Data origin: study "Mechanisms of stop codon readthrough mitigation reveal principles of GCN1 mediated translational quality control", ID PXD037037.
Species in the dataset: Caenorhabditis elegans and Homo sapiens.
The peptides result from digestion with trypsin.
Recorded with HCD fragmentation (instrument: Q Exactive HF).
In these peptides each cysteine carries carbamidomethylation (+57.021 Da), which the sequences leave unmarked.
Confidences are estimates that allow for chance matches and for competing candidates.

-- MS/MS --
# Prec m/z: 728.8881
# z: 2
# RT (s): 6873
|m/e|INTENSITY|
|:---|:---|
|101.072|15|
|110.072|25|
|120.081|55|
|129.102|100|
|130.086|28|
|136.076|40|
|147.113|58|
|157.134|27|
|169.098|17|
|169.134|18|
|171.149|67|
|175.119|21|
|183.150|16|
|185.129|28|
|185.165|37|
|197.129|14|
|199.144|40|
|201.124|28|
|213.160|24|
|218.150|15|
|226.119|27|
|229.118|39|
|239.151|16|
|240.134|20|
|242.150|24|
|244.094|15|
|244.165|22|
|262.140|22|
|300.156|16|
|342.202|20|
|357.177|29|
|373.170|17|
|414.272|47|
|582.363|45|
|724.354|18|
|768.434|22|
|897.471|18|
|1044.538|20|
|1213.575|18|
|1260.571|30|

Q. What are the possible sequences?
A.
- LDIAFEGEPAPVAK | secure

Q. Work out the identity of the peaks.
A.
- 120.08: immonium F
- 129.10: y1-H2O
- 130.09: y1-NH3
- 147.11: y1
- 201.12: a2
- 218.15: y2
- 229.12: b2
- 300.16: DIA internal
- 342.20: b3
- 414.27: y4
- 582.36: y6
- 768.43: y8
- 897.47: y9
- 1044.54: y10

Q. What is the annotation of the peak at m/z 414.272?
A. For m/z 414.272, the assignment is y4: the last 4 residues (PVAK), charge 1+.

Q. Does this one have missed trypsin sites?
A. No.